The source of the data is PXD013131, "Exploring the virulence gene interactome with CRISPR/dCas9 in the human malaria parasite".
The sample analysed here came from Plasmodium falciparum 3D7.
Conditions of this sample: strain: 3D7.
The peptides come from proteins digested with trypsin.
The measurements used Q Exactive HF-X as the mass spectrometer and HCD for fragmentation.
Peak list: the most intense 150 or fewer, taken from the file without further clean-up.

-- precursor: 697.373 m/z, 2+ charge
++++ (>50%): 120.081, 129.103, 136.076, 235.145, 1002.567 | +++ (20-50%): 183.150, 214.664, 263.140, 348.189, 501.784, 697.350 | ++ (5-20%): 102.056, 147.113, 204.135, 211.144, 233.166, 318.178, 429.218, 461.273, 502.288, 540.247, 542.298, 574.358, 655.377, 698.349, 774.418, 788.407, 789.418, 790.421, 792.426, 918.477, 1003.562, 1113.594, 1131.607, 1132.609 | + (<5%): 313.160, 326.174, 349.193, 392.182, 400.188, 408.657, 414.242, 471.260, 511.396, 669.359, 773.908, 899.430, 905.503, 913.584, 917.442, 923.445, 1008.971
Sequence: VYEPLW(+31.99)LIGSGK (confidence 90%)
Modifications: dioxidation on W6 | Elemental formula: C66H100N14O19 | Calculated mass: 1392.7289 Da | Matched intensity: 69% | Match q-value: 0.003 | Protein match: 40S ribosomal protein S16, putative (PF3D7_0813900, Q8IAX5) | Protein positions: 49-60 | Measured neutral mass: 1392.731 Da
Annotation:
235.145: a2+
136.076: immonium Y
129.103: y1-H2O+
1002.567: y9+
263.140: b2+
183.150: internal PL-CO
348.189: y4+
501.784: y9++
211.144: internal PL
102.056: immonium E
147.113: y1+
204.135: y2+
461.273: y5+
502.288: y9++ isotope
1131.607: y10+
429.218: internal PLW(+31.99)
574.358: y6+
542.298: internal PLW(+31.99)L
792.426: y7+
1113.594: y10-H2O+
1132.609: y10+ isotope
774.418: y7-H2O+
905.503: y8+
349.193: y4+ isotope
392.182: b3+